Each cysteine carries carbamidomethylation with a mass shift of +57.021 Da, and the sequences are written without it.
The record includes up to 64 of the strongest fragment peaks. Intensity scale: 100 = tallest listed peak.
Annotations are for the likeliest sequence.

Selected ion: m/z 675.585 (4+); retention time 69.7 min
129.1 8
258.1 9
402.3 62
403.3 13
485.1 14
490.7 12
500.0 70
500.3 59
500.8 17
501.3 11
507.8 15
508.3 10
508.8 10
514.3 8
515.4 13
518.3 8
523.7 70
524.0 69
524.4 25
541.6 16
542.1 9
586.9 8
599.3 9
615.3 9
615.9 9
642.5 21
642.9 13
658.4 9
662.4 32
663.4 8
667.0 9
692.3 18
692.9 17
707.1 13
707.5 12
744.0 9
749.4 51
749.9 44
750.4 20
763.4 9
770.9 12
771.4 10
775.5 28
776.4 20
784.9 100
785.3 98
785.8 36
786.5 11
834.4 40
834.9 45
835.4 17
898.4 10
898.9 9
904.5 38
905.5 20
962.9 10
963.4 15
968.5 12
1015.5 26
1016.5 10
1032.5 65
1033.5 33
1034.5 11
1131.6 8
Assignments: no ion series assigned
Best candidate: unidentified
Measured neutral mass: 2698.311 Da

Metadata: organism=Homo sapiens. Proteolysis: trypsin. Fragmentation by HCD; spectra measured on Orbitrap Fusion Lumos. Expect fragment mass errors of up to 0.5 m/z.